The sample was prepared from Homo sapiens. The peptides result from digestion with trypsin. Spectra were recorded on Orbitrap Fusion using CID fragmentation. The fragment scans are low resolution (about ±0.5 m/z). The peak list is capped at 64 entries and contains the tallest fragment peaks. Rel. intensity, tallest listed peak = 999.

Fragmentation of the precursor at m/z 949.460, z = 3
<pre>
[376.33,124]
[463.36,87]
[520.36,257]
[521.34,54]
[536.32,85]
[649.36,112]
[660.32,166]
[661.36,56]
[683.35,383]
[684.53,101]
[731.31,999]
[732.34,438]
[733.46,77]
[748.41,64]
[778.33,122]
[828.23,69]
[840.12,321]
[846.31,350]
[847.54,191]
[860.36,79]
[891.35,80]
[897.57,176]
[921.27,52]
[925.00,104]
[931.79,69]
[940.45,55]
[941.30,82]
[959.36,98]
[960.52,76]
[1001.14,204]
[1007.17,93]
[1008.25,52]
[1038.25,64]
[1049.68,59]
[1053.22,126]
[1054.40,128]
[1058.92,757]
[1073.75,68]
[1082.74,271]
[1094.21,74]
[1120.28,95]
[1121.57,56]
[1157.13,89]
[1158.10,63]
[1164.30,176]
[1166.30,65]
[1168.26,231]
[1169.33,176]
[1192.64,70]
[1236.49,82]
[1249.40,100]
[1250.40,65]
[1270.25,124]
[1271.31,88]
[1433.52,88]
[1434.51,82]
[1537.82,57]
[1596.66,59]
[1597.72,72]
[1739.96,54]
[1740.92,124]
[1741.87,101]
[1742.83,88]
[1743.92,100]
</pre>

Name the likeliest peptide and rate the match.
(tmt)-MLADAPPQDPSC(cam)C(cam)SGALYYGSK(tmt) (confident, 99%)

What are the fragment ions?
731.31: b5
1058.92: y17^2
732.34: b5+i
683.35: y4
846.31: y5
840.12: y13^2
1082.74: b18^2
520.36: y3
1001.14: b17^2 or y16-18^2
1164.30: b19^2
897.57: y14^2
660.32: b4
376.33: y1
684.53: y4+i
959.36: y6
463.36: y2
1236.49: b21^2
960.52: y6+i
1094.21: y18^2
1192.64: b20^2
1049.68: y17-18^2
661.36: b4+i
521.34: y3+i

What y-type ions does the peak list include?
y1, y2, y3, y4, y5, y6, y13, y14, y17 and y18.

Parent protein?
Inter-alpha-trypsin inhibitor heavy chain H2 (ITIH2, P19823), residues 639 to 660.

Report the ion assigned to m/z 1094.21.
For m/z 1094.21, the assignment is y18^2: the last 18 residues (APPQDPSCCSGALYYGSK), charge 2+.

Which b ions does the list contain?
b4, b5, b18, b19, b20 and b21.